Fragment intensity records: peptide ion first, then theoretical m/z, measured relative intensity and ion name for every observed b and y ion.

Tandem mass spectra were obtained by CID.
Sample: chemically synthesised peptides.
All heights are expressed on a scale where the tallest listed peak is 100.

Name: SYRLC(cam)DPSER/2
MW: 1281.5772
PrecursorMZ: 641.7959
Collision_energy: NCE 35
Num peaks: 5
488.246 98 y4
763.304 1 y6
795.345 100 b6
876.388 2 y7
1108.473 3 b9

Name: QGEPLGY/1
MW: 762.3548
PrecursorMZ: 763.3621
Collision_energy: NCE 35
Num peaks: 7
352.187 2 y3
412.183 2 b4
449.239 100 y4
525.267 25 b5
578.282 2 y5
582.288 30 b6
635.304 4 y6

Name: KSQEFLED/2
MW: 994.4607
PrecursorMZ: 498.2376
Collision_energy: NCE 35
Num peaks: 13
216.134 1 b2
263.087 21 y2
344.193 7 b3
367.198 12 b6^2
376.171 18 y3
431.719 55 b7^2
473.235 21 b4
523.240 16 y4
620.304 31 b5
652.282 8 y5
733.388 81 b6
780.341 2 y6
862.430 100 b7

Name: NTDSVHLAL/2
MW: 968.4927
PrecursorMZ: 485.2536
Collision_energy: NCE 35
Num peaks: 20
203.139 4 y2
216.098 37 b2
227.145 3 y4^2
316.223 4 y3
327.646 4 b6^2
331.125 5 b3
377.708 2 y7^2
384.188 9 b7^2
418.157 9 b4
419.706 81 b8^2
428.232 31 y8^2
453.282 20 y4
517.225 2 b5
552.350 9 y5
639.382 21 y6
654.284 7 b6
754.409 100 y7
767.368 9 b7
838.405 52 b8
855.457 5 y8

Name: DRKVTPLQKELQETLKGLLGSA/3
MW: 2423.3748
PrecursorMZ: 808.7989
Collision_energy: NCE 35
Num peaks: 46
272.135 2 b2
300.677 1 b5^2
347.193 5 y4
400.230 5 b3
405.745 1 b7^2
460.277 2 y5
469.775 8 b8^2
494.787 2 y10^2
499.299 12 b4
517.298 6 y6
533.822 22 b9^2
598.343 32 b10^2
600.346 18 b5
615.359 1 y12^2
645.393 27 y7
654.885 65 b11^2
679.880 7 y13^2
697.399 8 b6
718.915 78 b12^2
743.927 12 y14^2
758.477 21 y8
783.436 38 b13^2
810.483 6 b7
833.960 20 b14^2
859.525 27 y9
864.499 4 y16^2
890.502 100 b15^2
913.025 8 y17^2
938.542 28 b8
954.549 78 b16^2
963.549 7 y18^2
983.060 20 b17^2
988.567 27 y10
1013.083 7 y19^2
1039.602 93 b18^2
1066.637 11 b9
1077.131 7 y20^2
1096.144 53 b19^2
1116.626 19 y11
1124.655 22 b20^2
1168.171 2 b21^2
1195.679 4 b10
1229.710 15 y12
1308.763 4 b11
1358.753 9 y13
1486.848 2 y14

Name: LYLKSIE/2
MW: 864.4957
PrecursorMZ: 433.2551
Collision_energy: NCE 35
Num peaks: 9
148.060 4 y1
277.155 36 b2
348.177 1 y3
376.713 2 y6^2
390.239 5 b3
476.271 10 y4
589.356 100 y5
718.450 9 b6
752.419 8 y6

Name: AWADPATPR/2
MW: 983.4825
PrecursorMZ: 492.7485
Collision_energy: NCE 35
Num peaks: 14
175.119 1 y1
258.124 55 b2
271.158 1 y5^2
272.172 15 y2
329.161 15 b3
373.219 5 y3
444.257 39 y4
457.230 5 y8^2
541.309 54 y5
612.278 4 b6
656.336 30 y6
713.325 15 b7
727.373 100 y7
810.378 1 b8

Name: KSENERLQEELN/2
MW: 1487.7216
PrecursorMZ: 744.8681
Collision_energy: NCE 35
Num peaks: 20
246.145 2 y2
345.177 1 b3
493.257 3 b8^2
504.230 1 y4
557.778 11 b9^2
588.262 3 b5
622.299 43 b10^2
632.289 2 y5
678.841 100 b11^2
680.821 5 y11^2
857.448 7 b7
901.474 6 y7
985.506 10 b8
1030.516 2 y8
1114.549 7 b9
1144.559 5 y9
1243.591 4 b10
1273.602 3 y10
1356.675 1 b11
1360.634 11 y11